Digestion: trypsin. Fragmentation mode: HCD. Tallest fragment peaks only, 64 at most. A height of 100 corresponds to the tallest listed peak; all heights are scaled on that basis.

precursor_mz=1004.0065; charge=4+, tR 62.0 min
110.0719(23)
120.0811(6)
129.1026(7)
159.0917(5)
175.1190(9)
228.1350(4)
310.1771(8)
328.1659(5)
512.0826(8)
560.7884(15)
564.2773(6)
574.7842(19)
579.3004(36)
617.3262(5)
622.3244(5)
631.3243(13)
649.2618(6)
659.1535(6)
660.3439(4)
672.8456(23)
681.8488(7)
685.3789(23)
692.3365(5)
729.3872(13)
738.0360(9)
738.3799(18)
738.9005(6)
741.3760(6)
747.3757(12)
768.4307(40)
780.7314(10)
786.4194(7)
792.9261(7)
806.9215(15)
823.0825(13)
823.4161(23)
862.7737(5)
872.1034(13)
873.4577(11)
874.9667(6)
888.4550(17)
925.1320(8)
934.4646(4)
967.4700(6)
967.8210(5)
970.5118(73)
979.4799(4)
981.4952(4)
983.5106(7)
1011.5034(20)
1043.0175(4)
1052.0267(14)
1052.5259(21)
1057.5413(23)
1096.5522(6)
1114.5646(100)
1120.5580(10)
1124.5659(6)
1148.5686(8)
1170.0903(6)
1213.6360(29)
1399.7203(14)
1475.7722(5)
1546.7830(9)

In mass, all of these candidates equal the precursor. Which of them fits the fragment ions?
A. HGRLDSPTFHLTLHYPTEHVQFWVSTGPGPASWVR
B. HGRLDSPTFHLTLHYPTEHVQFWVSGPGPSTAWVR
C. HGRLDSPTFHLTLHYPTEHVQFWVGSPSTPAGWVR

Choice C, HGRLDSPTFHLTLHYPTEHVQFWVGSPSTPAGWVR.

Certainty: 0.99
Fragment assignments:
110.0719,imm H
120.0811,imm F
159.0917,imm W
175.1190,y1
228.1350,int. VQ
564.2773,int. PTEHV
574.7842,b10 2+
579.3004,b5
622.3244,b11-H2O 2+
631.3243,b11 2+
672.8456,b12-H2O 2+
681.8488,b12 2+
685.3789,y6
692.3365,int. PTEHVQ
729.3872,b13-H2O 2+
747.3757,b19 3+
786.4194,y7
806.9215,b14 2+
823.0825,b21 3+
823.4161,b21 3+ isotope
872.1034,b22 3+
873.4577,y8
888.4550,b15 2+
970.5118,y9
983.5106,a9
1011.5034,b9
1043.0175,b18-H2O 2+
1052.0267,b18 2+
1052.5259,b18 2+ isotope
1057.5413,y10
1096.5522,y11-H2O
1114.5646,y11
1120.5580,b19 2+
1148.5686,b10
1170.0903,b20 2+
1213.6360,y12
1399.7203,y13
1475.7722,b13
1546.7830,y14